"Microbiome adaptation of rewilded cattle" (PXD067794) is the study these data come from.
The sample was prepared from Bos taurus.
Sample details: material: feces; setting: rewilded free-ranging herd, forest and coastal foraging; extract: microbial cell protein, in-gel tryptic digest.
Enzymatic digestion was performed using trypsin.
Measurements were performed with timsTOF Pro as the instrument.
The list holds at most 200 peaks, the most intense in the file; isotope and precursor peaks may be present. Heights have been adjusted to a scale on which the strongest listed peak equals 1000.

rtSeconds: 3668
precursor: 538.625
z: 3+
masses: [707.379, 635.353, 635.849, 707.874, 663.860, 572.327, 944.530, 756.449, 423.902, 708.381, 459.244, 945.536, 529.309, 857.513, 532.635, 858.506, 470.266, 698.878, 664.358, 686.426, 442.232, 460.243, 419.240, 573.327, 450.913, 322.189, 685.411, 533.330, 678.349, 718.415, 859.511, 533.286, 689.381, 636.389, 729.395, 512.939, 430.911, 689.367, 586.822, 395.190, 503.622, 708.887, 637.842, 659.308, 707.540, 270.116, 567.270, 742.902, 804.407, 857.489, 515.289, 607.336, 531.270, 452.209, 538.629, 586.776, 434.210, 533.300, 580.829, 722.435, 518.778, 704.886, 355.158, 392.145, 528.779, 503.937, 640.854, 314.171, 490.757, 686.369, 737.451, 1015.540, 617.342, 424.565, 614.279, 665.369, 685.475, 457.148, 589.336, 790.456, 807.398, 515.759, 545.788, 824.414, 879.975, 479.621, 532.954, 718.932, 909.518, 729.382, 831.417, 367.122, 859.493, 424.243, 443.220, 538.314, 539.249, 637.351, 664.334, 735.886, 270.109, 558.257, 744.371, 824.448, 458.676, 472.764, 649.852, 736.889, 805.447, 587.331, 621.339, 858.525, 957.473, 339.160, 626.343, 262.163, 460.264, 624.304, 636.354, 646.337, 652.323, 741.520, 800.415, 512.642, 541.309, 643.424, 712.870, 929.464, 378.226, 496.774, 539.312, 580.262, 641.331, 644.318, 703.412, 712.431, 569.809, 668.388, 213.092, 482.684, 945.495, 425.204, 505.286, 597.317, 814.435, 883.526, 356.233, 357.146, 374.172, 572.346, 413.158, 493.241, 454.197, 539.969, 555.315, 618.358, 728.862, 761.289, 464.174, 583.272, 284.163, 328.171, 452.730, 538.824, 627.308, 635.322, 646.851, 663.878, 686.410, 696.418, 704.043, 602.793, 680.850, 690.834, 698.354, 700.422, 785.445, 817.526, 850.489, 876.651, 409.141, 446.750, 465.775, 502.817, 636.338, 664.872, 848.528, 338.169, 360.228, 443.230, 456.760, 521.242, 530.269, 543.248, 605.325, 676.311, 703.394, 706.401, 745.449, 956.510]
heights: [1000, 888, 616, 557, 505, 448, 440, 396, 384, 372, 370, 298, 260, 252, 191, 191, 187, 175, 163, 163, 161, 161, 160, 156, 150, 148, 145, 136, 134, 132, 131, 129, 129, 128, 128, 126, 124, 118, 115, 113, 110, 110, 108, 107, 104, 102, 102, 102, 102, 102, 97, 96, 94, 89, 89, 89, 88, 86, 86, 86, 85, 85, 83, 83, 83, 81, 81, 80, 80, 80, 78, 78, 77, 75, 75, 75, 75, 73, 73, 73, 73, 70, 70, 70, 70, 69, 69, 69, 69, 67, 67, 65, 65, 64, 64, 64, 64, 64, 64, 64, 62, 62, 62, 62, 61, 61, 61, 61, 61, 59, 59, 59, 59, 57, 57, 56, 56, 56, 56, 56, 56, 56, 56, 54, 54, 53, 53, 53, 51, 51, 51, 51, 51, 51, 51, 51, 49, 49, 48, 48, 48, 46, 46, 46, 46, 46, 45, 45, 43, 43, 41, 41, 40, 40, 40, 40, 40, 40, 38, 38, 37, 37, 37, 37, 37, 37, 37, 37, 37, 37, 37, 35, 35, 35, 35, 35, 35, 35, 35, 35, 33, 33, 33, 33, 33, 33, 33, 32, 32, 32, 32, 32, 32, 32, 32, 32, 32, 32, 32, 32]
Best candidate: SLSGPDLSTAILHFR [confident]
Modified residues: none
Chemical formula: C72H116N20O22
Calculated mass: 1612.8573 Da
Explained intensity: 40%
Cleavages seen: 12 of 14
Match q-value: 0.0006
From protein: Microsomal glutathione S-transferase 1 (MGST1, Q64L89)
Residues: 94-108
Species: Bos taurus
Precursor neutral mass: 1612.853 Da
Cleavage: one end was not made by the enzyme
Residues whose order the peaks leave open: S1-L2, F14-R15
Fragment ions:
322.189  y2 +FR
459.244  y3 +H
572.327  y4 +L
685.411  y5 +I
756.449  y6 +A
857.489  y7 +T
944.530  y8 +S
472.764  y8²⁺
529.309  y9²⁺ +L
586.822  y10²⁺ +D
635.353  y11²⁺ +P
663.860  y12²⁺ +G
707.379  y13²⁺ +S
442.232  b5
929.464  b10
646.851  b13²⁺ +ILH
668.388  y5-NH3
626.343  y11-H2O²⁺
652.323  b7-H2O
637.842  b13-H2O²⁺
532.954  p-NH3³⁺
270.109  int GPD
533.286  p-NH3³⁺ 13C
573.327  y4 13C
635.849  y11²⁺ 13C
636.354  y11²⁺ 13C2
664.358  y12²⁺ 13C
686.410  y5 13C
707.874  y13²⁺ 13C
708.381  y13²⁺ 13C2
708.887  y13²⁺ 13C3
945.536  y8 13C